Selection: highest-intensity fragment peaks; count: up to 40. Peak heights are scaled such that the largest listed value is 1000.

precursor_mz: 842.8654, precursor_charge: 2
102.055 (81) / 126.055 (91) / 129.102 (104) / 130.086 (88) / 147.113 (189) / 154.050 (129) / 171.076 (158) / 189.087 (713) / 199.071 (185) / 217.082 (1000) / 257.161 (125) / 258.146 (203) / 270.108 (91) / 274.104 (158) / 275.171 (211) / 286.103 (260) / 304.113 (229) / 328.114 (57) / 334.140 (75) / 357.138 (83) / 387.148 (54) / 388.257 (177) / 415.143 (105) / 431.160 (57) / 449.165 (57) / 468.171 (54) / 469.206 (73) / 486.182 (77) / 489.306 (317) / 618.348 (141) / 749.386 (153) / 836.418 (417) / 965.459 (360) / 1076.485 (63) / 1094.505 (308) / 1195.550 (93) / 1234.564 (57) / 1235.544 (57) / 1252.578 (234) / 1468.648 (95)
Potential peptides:
1. SESEGTEESMETLQK (firm, 99%)
Modified residues: none
Mass error: +1.0 ppm
Intensity explained: 85%
Bonds covered: 13 of 14
Residues the ladder does not order: S1-E2
Peak labels: {"y1": 147.113, "y2": 275.171, "y3": 388.257, "y4": 489.306, "y5": 618.348, "y6": 749.386, "y7": 836.418, "y8": 965.459, "y9": 1094.505, "y10": 1195.550, "y11": 1252.578, "y13": 1468.648, "b2": 217.082, "b3": 304.113, "y1-18": 129.102, "y1-17": 130.086, "y2-18": 257.161, "y2-17": 258.146, "y9-18": 1076.485, "y11-18": 1234.564, "y11-17": 1235.544, "b2-18": 199.071, "b3-18": 286.103, "b4-18": 415.143, "a2": 189.087, "int. SEG": 274.104, "immonium E": 102.055}

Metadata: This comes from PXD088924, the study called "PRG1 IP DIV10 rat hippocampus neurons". The origin of the sample is Rattus norvegicus. Sample details: material: primary hippocampal neurons, immunoprecipitate; time: 10 days in vitro. Digestion protease: trypsin. The mass spectrometer used for acquisition was Q Exactive HF-X. Fragment m/z values are singly charged equivalents where a charge could be assigned, and as recorded otherwise.